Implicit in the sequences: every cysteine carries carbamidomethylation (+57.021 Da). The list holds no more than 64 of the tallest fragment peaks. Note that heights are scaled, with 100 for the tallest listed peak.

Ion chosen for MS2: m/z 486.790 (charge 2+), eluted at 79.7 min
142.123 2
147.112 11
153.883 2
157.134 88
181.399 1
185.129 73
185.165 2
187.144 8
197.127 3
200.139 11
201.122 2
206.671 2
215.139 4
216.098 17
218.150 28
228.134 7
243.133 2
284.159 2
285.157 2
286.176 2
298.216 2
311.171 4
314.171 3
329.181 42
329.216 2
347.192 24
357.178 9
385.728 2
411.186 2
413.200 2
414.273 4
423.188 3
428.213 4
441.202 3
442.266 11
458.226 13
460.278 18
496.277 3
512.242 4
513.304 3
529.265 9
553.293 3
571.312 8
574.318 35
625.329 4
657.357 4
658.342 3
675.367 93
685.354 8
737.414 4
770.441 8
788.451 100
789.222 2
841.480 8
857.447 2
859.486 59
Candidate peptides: {"LALTNLEAK": "almost certain"}
Mods: none | Calculated mass: 971.5651 Da | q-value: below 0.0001 | Order not fixed by the main ion series: none
Fragment ions:
- y(1), 147.112
- y(2), 218.150
- y(3), 347.192
- y(4), 460.278
- y(5), 574.318
- y(6), 675.367
- y(7), 788.451
- y(8), 859.486
- b(2), 185.129
- b(3), 298.216
- b(5), 513.304
- y(2)-H2O, 200.139
- y(2)-NH3, 201.122
- y(3)-H2O, 329.181
- y(4)-H2O, 442.266
- y(6)-H2O, 657.357
- y(6)-NH3, 658.342
- y(7)-H2O, 770.441
- y(7)-H2O 2+, 385.728
- y(8)-H2O, 841.480
- b(5)-NH3, 496.277
- b(7)-H2O, 737.414
- a(2), 157.134
- internal LT-CO, 187.144
- internal LT-H2O, 197.127
- internal LT, 215.139
- internal TN, 216.098
- internal NL, 228.134
- internal LE, 243.133
- internal ALT, 286.176
- internal LEA, 314.171
- internal NLE, 357.178
- internal NLEA, 428.213
- internal TNLE, 458.226

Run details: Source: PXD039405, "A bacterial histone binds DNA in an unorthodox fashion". The protein sample was treated with trypsin for digestion. The method of fragmentation was HCD.